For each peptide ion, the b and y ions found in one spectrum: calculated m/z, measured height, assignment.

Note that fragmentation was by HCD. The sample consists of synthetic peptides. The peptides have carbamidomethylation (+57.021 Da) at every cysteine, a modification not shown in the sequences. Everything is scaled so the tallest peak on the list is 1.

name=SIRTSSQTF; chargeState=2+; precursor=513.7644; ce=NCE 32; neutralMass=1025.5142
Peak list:
760.395=1.000 (b7)
166.086=0.720 (y1)
267.134=0.470 (y2)
632.336=0.360 (b6)
861.442=0.320 (b8)
545.304=0.170 (b5)
826.405=0.110 (y7)
357.224=0.080 (b3)
431.225=0.060 (b8^2)
458.272=0.060 (b4)
413.706=0.050 (y7^2)
201.123=0.040 (b2)
380.701=0.040 (b7^2)

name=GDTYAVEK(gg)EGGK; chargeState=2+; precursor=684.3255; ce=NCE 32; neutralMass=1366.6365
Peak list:
931.484=1.000 (y8)
860.447=0.790 (y7)
761.379=0.580 (y6)
274.103=0.290 (b3)
632.336=0.290 (y5)
1094.548=0.230 (y9)
390.198=0.170 (y4)
261.156=0.150 (y3)
508.204=0.130 (b5)
547.777=0.070 (y9^2)
437.167=0.050 (b4)
147.113=0.040 (y1)
173.056=0.040 (b2)
204.134=0.040 (y2)
607.272=0.040 (b6)
1195.595=0.030 (y10)
466.246=0.020 (y8^2)

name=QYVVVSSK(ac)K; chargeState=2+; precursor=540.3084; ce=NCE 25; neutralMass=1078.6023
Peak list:
590.351=1.000 (y5)
491.282=0.810 (y4)
689.419=0.780 (y6)
788.488=0.650 (y7)
292.129=0.270 (b2)
391.198=0.220 (b3)
404.250=0.110 (y3)
951.551=0.060 (y8)
317.218=0.050 (y2)
490.266=0.050 (b4)
147.113=0.040 (y1)
345.213=0.040 (y6^2)
394.747=0.040 (y7^2)
589.334=0.020 (b5)

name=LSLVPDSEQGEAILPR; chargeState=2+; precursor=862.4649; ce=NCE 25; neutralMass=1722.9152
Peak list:
1311.654=1.000 (y12)
656.331=0.640 (y12^2)
314.207=0.270 (b3)
413.276=0.190 (b4)
705.865=0.100 (y13^2)
272.172=0.080 (y2)
385.256=0.070 (y3)
201.123=0.040 (b2)
755.441=0.040 (y7)
883.500=0.040 (y8)
1099.574=0.040 (y10)
569.377=0.030 (y5)
1410.722=0.030 (y13)
1012.542=0.020 (y9)
1214.601=0.020 (y11)
1339.674=0.020 (b13)
498.340=0.010 (y4)